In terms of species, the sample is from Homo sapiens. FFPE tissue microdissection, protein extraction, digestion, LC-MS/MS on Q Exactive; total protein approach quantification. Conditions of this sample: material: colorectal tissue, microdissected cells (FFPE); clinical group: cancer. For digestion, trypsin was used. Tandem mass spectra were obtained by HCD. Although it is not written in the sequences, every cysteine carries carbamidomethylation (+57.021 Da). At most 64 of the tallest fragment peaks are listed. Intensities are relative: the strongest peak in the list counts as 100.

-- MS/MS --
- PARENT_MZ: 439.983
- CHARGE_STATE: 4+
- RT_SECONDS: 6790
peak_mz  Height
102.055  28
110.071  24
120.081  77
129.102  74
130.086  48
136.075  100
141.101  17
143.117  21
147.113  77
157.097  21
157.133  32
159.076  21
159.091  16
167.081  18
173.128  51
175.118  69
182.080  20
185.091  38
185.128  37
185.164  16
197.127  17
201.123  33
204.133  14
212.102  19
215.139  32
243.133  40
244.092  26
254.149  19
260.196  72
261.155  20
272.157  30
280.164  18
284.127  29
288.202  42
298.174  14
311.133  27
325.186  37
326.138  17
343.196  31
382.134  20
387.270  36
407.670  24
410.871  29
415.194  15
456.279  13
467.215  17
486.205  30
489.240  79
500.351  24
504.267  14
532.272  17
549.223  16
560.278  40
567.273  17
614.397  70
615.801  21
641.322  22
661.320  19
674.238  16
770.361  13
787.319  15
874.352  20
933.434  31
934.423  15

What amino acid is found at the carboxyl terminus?
The residue is lysine (K).

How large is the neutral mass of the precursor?
1755.903 Da, found by subtracting 1.00728 from the m/z and multiplying the difference by 4.

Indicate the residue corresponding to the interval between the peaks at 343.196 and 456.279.
The gap is 113.083, which matches leucine or isoleucine (L/I), residue mass 113.084.

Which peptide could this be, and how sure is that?
LASALAPSIYEHEDIK, probability 99%

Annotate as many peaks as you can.
ion	m/z
y1 +K	147.113
y2 +I	260.196
y4 +ED	504.267
y5 +H	641.322
y6 +E	770.361
y7 +Y	933.434
y7(2+)	467.215
y9(2+) +SI	567.273
y10(2+) +P	615.801
y10(3+)	410.871
b2 +LA	185.128
b3 +S	272.157
b4 +A	343.196
b5 +L	456.279
y1-18	129.102
y1-17	130.086
b3-18	254.149
b4-18	325.186
a2	157.133
int(PSI-18)	280.164
int(PSI)	298.174
int(HED)	382.134
Imm-E	102.055
Imm-H	110.071
Imm-Y	136.075

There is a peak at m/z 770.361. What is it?
m/z 770.361 = y6; the last 6 residues (EHEDIK), charge 1+.